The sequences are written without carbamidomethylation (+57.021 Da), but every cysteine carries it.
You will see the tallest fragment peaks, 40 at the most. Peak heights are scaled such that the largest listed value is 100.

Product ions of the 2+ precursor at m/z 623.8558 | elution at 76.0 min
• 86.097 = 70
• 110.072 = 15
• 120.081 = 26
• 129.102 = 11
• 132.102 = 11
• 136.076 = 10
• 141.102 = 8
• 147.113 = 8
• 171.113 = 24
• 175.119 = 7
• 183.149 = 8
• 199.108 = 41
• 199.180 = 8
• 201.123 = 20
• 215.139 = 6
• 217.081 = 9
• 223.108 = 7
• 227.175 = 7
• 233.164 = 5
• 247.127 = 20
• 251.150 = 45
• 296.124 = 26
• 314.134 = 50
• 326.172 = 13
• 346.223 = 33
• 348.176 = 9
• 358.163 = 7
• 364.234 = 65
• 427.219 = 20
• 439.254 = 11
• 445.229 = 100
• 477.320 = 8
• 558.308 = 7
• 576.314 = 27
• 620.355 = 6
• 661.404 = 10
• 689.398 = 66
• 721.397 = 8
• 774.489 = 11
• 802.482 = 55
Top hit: HLIPDILPTDI
Certainty: 99%
Modifications: none | Molecular formula: C58H95N13O17 | Calculated mass: 1245.6969 Da | Precursor error: +0.1 ppm | Intensity explained: 84% | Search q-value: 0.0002 | Precursor neutral mass: 1245.697 Da
Labelled peaks: 445.229 -> y4 | 86.097 -> imm. L/I | 689.398 -> b6 | 364.234 -> b3 | 802.482 -> b7 | 314.134 -> int. PTD | 251.150 -> b2 | 199.108 -> int. PT | 346.223 -> b3-H2O | 576.314 -> b5 | 296.124 -> int. PTD-H2O | 171.113 -> int. PT-CO | 247.127 -> y2 | 427.219 -> y4-H2O | 110.072 -> imm. H | 326.172 -> int. IPD | 132.102 -> y1 | 439.254 -> int. LIPD | 774.489 -> a7 | 661.404 -> a6 | 348.176 -> y3 | 217.081 -> int. TD | 199.180 -> int. LI-CO | 558.308 -> y5 | 227.175 -> int. LI

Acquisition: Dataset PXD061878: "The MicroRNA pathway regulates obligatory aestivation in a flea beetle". The sample comes from Psylliodes chrysocephalus. Sample conditions: material: whole body, adult females (pool of 4). The protein sample was treated with trypsin for digestion. The fragmentation method was HCD, and the measurements were made on Q Exactive.